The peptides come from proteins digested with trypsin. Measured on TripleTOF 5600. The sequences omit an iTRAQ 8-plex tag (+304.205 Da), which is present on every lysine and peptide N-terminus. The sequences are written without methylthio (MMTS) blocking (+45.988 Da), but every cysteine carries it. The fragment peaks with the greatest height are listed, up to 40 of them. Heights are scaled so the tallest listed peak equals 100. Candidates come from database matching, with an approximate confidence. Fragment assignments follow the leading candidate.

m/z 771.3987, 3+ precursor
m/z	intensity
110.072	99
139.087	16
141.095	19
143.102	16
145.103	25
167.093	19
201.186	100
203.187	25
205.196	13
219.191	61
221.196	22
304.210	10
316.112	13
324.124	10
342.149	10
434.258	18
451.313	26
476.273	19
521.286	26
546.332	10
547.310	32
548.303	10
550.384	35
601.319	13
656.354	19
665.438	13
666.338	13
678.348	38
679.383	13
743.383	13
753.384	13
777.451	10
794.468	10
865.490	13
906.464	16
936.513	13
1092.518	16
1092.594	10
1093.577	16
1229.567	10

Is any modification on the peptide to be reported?
None to report.

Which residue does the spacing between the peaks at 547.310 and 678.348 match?
Observed 131.038, residue mass 131.040, matched to methionine (M).

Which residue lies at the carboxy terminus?
K = lysine.

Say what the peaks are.
  451.313 y1
  550.384 y2
  794.468 y4
  865.490 y5
  936.513 y6
  476.273 b2
  547.310 b3
  678.348 b4
  906.464 b6
  1092.518 b8
  1229.567 b9
  316.112 int EEG
  110.072 imm. H

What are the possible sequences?
GNAMVEEGHFAAEDVK
Confidence: confident, 99%
Also possible: nothing close